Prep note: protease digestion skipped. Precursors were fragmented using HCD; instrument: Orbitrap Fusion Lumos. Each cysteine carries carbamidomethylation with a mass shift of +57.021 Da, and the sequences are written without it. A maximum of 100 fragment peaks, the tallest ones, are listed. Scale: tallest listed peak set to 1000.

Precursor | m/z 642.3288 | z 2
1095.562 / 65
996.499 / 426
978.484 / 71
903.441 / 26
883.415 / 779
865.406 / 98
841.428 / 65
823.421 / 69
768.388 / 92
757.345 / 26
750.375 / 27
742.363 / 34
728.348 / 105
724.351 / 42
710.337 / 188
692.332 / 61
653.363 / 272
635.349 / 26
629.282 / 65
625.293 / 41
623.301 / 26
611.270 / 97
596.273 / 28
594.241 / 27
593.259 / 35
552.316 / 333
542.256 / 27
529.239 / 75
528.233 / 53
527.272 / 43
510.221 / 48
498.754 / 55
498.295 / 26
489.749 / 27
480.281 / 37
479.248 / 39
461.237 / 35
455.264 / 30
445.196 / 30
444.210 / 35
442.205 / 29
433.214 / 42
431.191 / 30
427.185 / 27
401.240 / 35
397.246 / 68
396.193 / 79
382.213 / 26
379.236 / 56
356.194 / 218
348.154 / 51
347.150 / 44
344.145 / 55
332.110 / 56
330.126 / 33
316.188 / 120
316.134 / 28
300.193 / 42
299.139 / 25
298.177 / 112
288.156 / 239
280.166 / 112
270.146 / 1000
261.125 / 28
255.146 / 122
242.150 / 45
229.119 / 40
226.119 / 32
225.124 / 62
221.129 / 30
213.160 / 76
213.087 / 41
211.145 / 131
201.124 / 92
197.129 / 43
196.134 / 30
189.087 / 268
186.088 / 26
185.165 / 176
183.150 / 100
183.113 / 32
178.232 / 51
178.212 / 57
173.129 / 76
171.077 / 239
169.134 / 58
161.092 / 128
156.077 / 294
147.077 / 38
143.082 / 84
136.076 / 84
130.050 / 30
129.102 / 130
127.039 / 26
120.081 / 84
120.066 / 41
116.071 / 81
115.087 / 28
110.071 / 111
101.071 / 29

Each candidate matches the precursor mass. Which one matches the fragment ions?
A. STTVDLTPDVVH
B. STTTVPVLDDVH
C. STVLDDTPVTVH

Choose C, STVLDDTPVTVH. b and y ions matched to peaks: 4 for A, 4 for B and 14 for C.

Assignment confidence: confident
Annotation: 156.077: y1 +H | 255.146: y2 +V | 356.194: y3 +T | 455.264: y4 +V | 552.316: y5 +P | 653.363: y6 +T | 768.388: y7 +D | 883.415: y8 +D | 996.499: y9 +L | 498.754: y9(2+) | 1095.562: y10 +V | 189.087: b2 +ST | 288.156: b3 +V | 401.240: b4 +L | 635.349: y6-H2O | 750.375: y7-H2O | 865.406: y8-H2O | 978.484: y9-H2O | 489.749: y9-H2O(2+) | 171.077: b2-H2O | 270.146: b3-H2O | 161.092: a2 | 169.134: internal PV-CO | 173.129: internal TV-CO | 183.113: internal TV-H2O | 185.165: internal VL-CO | 197.129: internal PV | 201.124: internal TV | 213.160: internal VL | 229.119: internal LD | 280.166: internal TPV-H2O | 298.177: internal TPV | 300.193: internal VTV | 332.110: internal DDT | 344.145: internal LDD | 397.246: internal PVTV | 445.196: internal LDDT | 110.071: Imm-H